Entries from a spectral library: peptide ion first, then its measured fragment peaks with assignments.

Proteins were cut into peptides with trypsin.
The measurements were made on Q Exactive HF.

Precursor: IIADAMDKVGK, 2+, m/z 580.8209
199.180 : 100 <a2>
86.097 : 78 <imm(L/I)>
934.466 : 60 <y9>
227.176 : 37 <b2>
136.076 : 34
911.455 : 19
810.411 : 18
723.377 : 17
863.428 : 17 <y8>
731.339 : 17
748.404 : 14 <y7>
473.282 : 14
223.107 : 14
120.081 : 13
677.367 : 11 <y6>
636.345 : 10
129.102 : 10 <y1-18>
998.482 : 9
467.736 : 8 <y9^2+>
251.103 : 8
504.176 : 7
249.097 : 7
438.221 : 7
936.459 : 7
258.107 : 7 <internal ADA>
524.278 : 7 <y10^2+>
431.296 : 6 <y4>
546.323 : 6 <y5>
110.071 : 6
175.119 : 6
84.081 : 5 <imm(K-17)>
204.133 : 5 <y2>
365.191 : 5
233.091 : 5
545.275 : 4
932.406 : 4
348.164 : 4
185.128 : 4 <internal IA>
713.328 : 4
374.704 : 4 <y7^2+>
543.302 : 4
147.112 : 4 <y1>
432.215 : 4 <y8^2+>
868.407 : 4
178.086 : 4
84.045 : 4
244.128 : 4 <internal DK>
298.213 : 4 <b3>
544.289 : 4
169.134 : 4
171.076 : 3
916.452 : 3 <y9-18>
197.128 : 3
189.087 : 3
334.140 : 3
632.280 : 3
708.379 : 3
300.153 : 3 <internal IAD>
226.119 : 3
1047.538 : 3 <y10>
447.225 : 3
371.191 : 3 <internal IADA>
347.181 : 3
157.133 : 3 <internal IA-28>
Certainty: very strong, 99%